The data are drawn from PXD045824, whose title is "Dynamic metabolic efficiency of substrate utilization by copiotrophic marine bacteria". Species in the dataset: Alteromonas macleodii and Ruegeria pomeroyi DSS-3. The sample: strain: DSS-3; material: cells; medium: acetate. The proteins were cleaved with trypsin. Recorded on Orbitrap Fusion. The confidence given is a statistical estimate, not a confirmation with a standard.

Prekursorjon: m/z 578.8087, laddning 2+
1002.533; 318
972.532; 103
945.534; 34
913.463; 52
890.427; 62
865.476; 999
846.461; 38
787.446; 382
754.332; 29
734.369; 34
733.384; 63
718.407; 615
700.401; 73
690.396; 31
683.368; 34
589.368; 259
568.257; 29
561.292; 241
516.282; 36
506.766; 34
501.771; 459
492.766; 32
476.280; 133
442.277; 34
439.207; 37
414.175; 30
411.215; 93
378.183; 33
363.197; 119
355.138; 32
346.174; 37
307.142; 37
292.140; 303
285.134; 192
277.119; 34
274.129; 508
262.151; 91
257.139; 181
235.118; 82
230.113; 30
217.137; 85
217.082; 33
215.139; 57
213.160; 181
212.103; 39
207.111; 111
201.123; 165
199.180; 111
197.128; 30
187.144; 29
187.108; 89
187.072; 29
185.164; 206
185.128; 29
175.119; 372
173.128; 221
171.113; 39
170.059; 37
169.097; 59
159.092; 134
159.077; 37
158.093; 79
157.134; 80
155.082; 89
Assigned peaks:
175.119: y1
363.197: y3
476.280: y4
589.368: y5
718.407: y6
865.476: y7
1002.533: y8
501.771: y8²⁺
155.082: b2
292.140: b3
439.207: b4
568.257: b5
158.093: y1-NH3
346.174: y3-NH3
700.401: y6-H2O
492.766: y8-H2O²⁺
274.129: b3-H2O
411.215: a4
173.128: internal LS-CO
201.123: internal LS
235.118: internal PH
257.139: internal HF-CO
277.119: internal FE
285.134: internal HF
414.175: internal HFE
First choice: GPHFEILSTR (prob. 99%)
Mods: none
Molecular formula: C52H81N15O15
Monoisotopic mass: 1155.6037 Da
Intensity explained: 66%
Bond coverage: 7 of 9
Protein match: 3-oxoacyl-[acyl-carrier-protein] synthase III (fabH-1, Q5LUY4)